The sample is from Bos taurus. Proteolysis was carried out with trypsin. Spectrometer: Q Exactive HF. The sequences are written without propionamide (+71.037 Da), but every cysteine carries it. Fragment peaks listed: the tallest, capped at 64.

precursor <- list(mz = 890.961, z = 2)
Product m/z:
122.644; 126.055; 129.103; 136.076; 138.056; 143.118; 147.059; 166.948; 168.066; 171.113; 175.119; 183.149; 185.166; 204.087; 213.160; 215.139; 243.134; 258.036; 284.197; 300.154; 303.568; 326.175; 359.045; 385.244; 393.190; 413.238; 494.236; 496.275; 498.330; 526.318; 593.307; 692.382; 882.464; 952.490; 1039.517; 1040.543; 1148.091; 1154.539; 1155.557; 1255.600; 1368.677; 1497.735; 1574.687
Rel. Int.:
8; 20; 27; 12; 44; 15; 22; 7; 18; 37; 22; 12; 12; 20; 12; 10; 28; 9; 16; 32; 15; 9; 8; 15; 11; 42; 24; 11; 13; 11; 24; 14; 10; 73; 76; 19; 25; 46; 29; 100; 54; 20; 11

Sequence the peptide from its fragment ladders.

Precursor at m/z 890.961 and 2+, hence neutral mass 1779.907 Da.

y series, C-terminal end first, starting from the mass of water plus a proton (19.018):
y1 175.119: +156.101 = R
y3 393.190: +218.071 = maybe A + M(+15.99), or M + S; order not shown
y4 494.236: +101.046 = T
y5 593.307: +99.071 = V
y6 692.382: +99.075 = V
y8 952.490: +260.108 = maybe L/I + M(+15.99), or P + Y; order not shown
y9 1039.517: +87.027 = S
y10 1154.539: +115.022 = D
y11 1255.600: +101.061 = T
y12 1368.677: +113.077 = L/I
y13 1497.735: +129.058 = E
Step from the last y ion to MH+: 283.18 = a gap, not read here

We read the b series from the N-terminus, starting from a proton (1.007):
b2 171.113: +170.106 = maybe A + V, or G + L/I; order not shown
b3 284.197: +113.084 = L/I
b4 413.238: +129.041 = E
b5 526.318: +113.080 = L/I

That gives [gap 170.106]LELTDS[gap 260.108]VVT[gap 218.071]R; these steps do not settle the rest. Read L as L or I.

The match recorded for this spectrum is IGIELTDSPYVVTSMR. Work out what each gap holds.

IG accounts for the 170.106 gap (calc. 170.106).
PY accounts for the 260.108 gap (calc. 260.116).
SM accounts for the 218.071 gap (calc. 218.073).
Peptide mass: 1779.908 Da (calculated).

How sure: almost certain, 99%
Annotation:
| m/z | ion |
|---|---|
| 136.08 | immonium Y |
| 143.12 | a2 |
| 171.11 | b2 |
| 175.12 | y1 |
| 215.14 | internal LT |
| 243.13 | internal IE |
| 284.20 | b3 |
| 300.15 | internal GIE |
| 385.24 | a4 |
| 393.19 | y3 |
| 413.24 | b4 |
| 494.24 | y4 |
| 498.33 | a5 |
| 526.32 | b5 |
| 593.31 | y5 |
| 692.38 | y6 |
| 952.49 | y8 |
| 1039.52 | y9 |
| 1154.54 | y10 |
| 1255.60 | y11 |
| 1368.68 | y12 |
| 1497.74 | y13 |